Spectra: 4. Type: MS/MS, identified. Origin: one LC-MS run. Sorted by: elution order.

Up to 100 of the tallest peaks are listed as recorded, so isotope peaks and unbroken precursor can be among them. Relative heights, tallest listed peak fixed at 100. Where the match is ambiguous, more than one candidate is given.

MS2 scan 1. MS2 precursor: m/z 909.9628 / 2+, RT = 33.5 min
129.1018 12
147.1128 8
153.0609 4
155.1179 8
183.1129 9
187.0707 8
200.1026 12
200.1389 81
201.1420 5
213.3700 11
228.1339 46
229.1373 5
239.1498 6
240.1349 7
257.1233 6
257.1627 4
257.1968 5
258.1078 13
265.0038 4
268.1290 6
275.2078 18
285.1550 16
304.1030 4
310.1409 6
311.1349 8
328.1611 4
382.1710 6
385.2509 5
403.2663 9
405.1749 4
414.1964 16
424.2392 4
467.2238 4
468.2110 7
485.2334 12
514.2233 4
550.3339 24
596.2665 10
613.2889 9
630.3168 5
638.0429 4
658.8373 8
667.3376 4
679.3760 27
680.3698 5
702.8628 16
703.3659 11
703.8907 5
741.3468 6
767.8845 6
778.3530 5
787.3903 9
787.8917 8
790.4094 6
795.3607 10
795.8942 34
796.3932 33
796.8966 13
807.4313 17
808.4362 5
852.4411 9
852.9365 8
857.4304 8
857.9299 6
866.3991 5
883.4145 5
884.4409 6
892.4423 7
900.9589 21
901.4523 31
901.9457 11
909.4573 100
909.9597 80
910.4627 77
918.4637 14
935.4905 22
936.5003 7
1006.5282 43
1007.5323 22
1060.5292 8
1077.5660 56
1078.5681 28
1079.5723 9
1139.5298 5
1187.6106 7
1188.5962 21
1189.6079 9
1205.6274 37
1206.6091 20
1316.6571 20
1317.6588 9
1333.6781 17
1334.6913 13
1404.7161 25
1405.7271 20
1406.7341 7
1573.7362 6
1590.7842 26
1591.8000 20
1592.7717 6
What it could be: {"NIGEAQQAAQQEFQKK with an M+1 precursor": "99%"}
Identified fragments: p++ = 909.4573, a2 = 200.1389, p++ M+1 = 909.9597, p++ M+2 = 910.4627, y9 = 1077.5660, b2 = 228.1339, y8 = 1006.5282, y10 = 1205.6274, y14++ = 795.8942, y14++ M+1 = 796.3932, y9 M+1 = 1078.5681, y5 = 679.3760, y14 = 1590.7842, y12 = 1404.7161, y4 = 550.3339, y7 = 935.4905, y8 M+1 = 1007.5323, y10-NH3 = 1188.5962, y14 M+1 = 1591.8000, y11-NH3 = 1316.6571, y12 M+1 = 1405.7271, y2 = 275.2078, y11 = 1333.6781, y6 = 807.4313, y12++ = 702.8628, b3 = 285.1550, b4 = 414.1964, y7-NH3 = 918.4637, y14++ M+2 = 796.8966, int QE = 258.1078, y11 M+1 = 1334.6913, int AQ = 200.1026, y1-H2O = 129.1018, b5 = 485.2334, y12++ M+1 = 703.3659, b6-NH3 = 596.2665, b8-NH3 = 795.3607, y14-NH3++ = 787.3903, y3 = 403.2663, b6 = 613.2889, y9 M+2 = 1079.5723, y15++ = 852.4411, y10-NH3 M+1 = 1189.6079, y11-NH3 M+1 = 1317.6588, y1 = 147.1128, int GE = 187.0707, y9-NH3 = 1060.5292, y11-NH3++ = 658.8373, y15++ M+1 = 852.9365, y14-NH3++ M+1 = 787.8917, y7 M+1 = 936.5003, y10-H2O = 1187.6106, b5-NH3 = 468.2110, y12 M+2 = 1406.7341, y6-NH3 = 790.4094, b7 = 741.3468, b3-NH3 = 268.1290, int QQ = 257.1233, b9-NH3 = 866.3991, b9 = 883.4145, b2 M+1 = 229.1373, a2 M+1 = 201.1420, b11 = 1139.5298, y6 M+1 = 808.4362, y2-H2O = 257.1968, int QEF = 405.1749, int AQQ = 328.1611, y11++ = 667.3376, b5-H2O = 467.2238, a3 = 257.1627

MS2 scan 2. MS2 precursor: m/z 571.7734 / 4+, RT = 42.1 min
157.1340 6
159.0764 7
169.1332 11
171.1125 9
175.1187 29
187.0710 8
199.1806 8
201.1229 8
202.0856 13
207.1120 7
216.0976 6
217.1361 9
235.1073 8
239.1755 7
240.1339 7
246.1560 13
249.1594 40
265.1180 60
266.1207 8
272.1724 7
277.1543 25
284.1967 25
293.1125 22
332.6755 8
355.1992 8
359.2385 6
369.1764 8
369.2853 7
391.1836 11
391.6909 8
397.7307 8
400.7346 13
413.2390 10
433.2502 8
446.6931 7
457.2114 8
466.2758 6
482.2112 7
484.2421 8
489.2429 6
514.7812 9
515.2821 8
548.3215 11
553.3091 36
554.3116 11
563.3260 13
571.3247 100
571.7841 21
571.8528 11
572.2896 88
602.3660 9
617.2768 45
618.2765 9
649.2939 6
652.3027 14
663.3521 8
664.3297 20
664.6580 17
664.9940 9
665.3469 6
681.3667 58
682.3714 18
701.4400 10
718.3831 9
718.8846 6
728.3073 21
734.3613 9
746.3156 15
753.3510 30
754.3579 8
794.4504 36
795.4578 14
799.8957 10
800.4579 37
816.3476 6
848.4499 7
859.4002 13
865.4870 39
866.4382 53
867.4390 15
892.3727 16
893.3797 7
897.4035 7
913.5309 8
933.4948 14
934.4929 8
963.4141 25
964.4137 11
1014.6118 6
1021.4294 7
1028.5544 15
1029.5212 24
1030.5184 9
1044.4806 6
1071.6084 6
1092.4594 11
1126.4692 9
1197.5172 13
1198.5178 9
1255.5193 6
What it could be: {"YEFSREEQDAYAIQSYKR with an M+1 precursor": "90%"}
Identified fragments: a2 = 265.1180, y5 = 681.3667, y7 = 865.4870, y4 = 553.3091, y6 = 794.4504, y1 = 175.1187, y4++ = 277.1543, b2 = 293.1125, y16+++ = 664.3297, y5 M+1 = 682.3714, y16+++ M+1 = 664.6580, y8 = 1028.5544, y6 M+1 = 795.4578, y4 M+1 = 554.3116, y8++ = 514.7812, y16+++ M+2 = 664.9940, y5-NH3++ = 332.6755, y5-H2O = 663.3521, y6++ = 397.7307, y7++ = 433.2502, a2 M+1 = 266.1207, y8++ M+1 = 515.2821, y3 = 466.2758, b10 = 1255.5193

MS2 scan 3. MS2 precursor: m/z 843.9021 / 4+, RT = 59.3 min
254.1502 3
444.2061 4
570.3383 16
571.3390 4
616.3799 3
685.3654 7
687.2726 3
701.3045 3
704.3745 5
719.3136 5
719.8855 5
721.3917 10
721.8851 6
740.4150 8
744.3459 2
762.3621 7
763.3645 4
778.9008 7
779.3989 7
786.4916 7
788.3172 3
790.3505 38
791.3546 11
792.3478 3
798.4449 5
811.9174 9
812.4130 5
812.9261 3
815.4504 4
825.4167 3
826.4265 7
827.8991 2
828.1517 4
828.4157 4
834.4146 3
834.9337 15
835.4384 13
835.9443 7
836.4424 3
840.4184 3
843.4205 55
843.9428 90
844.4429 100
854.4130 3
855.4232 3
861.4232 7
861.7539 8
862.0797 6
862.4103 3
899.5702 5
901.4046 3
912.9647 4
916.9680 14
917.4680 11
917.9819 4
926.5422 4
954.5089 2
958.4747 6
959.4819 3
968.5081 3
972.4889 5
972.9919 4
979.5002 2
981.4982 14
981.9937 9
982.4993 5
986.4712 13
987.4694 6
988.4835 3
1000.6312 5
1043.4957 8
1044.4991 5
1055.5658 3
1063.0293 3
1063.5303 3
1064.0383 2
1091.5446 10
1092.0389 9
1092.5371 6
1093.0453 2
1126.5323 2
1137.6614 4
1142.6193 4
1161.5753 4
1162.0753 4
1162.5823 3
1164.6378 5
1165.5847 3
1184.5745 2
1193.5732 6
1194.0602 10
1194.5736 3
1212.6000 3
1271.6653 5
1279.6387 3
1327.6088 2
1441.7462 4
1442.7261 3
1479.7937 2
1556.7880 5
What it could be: {"TRENMSAPVGM[Oxidation]GYEYLDGLESEKIDGPAGLR with an M+1 precursor": "99%"}
Identified fragments: b7 = 790.3505, y6 = 570.3383, y18++ = 981.4982, y17++ = 916.9680, b9 = 986.4712, b7 M+1 = 791.3546, y17++ M+1 = 917.4680, y14++ = 721.3917, y20++ = 1091.5446, y18++ M+1 = 981.9937, y20++ M+1 = 1092.0389, y24+++ M+1 = 861.7539, b10 = 1043.4957, a7 = 762.3621, y7 = 685.3654, y16-H2O++ = 826.4265, y15++ M+1 = 779.3989, y15++ = 778.9008, y24+++ = 861.4232, a9 = 958.4747, y20++ M+2 = 1092.5371, y22++ = 1193.5732, b9 M+1 = 987.4694, b6 = 719.3136, y18++ M+2 = 982.4993, y15 = 1556.7880, b10 M+1 = 1044.4991, y12 = 1271.6653, y8 = 798.4449, y18-H2O++ = 972.4889, y11 = 1142.6193, y14 = 1441.7462, y9 = 926.5422, a7 M+1 = 763.3645, y18-H2O++ M+1 = 972.9919, y22-CH4SO++ M+1 = 1162.0753, b8++ = 444.2061, y22-CH4SO++ = 1161.5753, y6 M+1 = 571.3390, y19++ = 1063.0293, y22-CH4SO++ M+2 = 1162.5823, b6-H2O = 701.3045, int PVG = 254.1502, y19++ M+1 = 1063.5303, a9 M+1 = 959.4819, y22-H2O++ = 1184.5745, y20++ M+3 = 1093.0453, b11-CH4SO = 1126.5323, y19++ M+2 = 1064.0383

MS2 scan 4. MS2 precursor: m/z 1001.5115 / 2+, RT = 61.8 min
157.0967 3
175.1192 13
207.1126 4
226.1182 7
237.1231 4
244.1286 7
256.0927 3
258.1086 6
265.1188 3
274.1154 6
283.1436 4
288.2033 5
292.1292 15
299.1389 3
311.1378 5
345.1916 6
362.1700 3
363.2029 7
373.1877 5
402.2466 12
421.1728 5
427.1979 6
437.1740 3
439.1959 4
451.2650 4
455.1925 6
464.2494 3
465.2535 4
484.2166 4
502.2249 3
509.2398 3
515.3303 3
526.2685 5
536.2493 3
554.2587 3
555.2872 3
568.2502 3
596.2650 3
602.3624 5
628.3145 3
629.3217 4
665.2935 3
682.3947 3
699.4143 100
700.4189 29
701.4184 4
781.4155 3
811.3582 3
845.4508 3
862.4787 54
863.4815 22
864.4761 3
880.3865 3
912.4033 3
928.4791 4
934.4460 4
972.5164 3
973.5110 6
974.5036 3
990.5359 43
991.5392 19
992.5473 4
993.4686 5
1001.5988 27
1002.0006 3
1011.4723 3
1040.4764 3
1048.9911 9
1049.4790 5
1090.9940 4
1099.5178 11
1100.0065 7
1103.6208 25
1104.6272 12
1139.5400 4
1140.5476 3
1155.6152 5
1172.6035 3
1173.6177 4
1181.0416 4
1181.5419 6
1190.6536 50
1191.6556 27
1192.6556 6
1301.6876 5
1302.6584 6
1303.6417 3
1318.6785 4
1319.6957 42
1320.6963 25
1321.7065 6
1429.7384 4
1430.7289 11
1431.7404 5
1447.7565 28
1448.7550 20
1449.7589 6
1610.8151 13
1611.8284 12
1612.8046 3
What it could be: {"VGSFYQESLQYPSLNIR with an M+1 precursor": "99%"}
Identified fragments: y6 = 699.4143, y7 = 862.4787, y10 = 1190.6536, y8 = 990.5359, y11 = 1319.6957, y6 M+1 = 700.4189, y12 = 1447.7565, y10 M+1 = 1191.6556, y11 M+1 = 1320.6963, y9 = 1103.6208, y7 M+1 = 863.4815, y12 M+1 = 1448.7550, y8 M+1 = 991.5392, int YQ = 292.1292, y13 = 1610.8151, y1 = 175.1192, y3 = 402.2466, y13 M+1 = 1611.8284, y9 M+1 = 1104.6272, y12-NH3 = 1430.7289, b3 = 244.1286, b3-H2O = 226.1182, y10 M+2 = 1192.6556, y11 M+2 = 1321.7065, y8-NH3 = 973.5110, y11-NH3 = 1302.6584, int GSFY = 455.1925, y12 M+2 = 1449.7589, int QE = 258.1086, b4-H2O = 373.1877, y5 = 602.3624, y12-NH3 M+1 = 1431.7404, b9-H2O = 993.4686, y2 = 288.2033, a5 = 526.2685, int YQE = 421.1728, y11-H2O = 1301.6876, int FY = 311.1378, y12-H2O = 1429.7384, y8 M+2 = 992.5473, int FYQ = 439.1959, b10 = 1139.5400, y6 M+2 = 701.4184, int FY-CO = 283.1436, y10-NH3 = 1173.6177, b7 = 811.3582, b6-NH3 = 665.2935, b8-H2O = 880.3865, b9 = 1011.4723, b2 = 157.0967, y4 = 515.3303, b5 = 554.2587, y7-NH3 = 845.4508, b5-H2O = 536.2493, y6-NH3 = 682.3947, b10 M+1 = 1140.5476

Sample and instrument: Origin (species): Maribacter sp. MAR_2009_72. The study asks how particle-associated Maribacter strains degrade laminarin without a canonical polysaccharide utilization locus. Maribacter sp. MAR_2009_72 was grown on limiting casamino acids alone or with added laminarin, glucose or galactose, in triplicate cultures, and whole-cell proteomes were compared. Experimental condition: strain: MAR_2009_72 (DSM 29384); material: cells; medium: HaHa_100V with 0.3 g/L casamino acids; treatment: galactose; dose: 2 g/L; time: harvest at OD600 0.25. For digestion, trypsin was used. Spectra were recorded on Q Exactive HF using HCD fragmentation.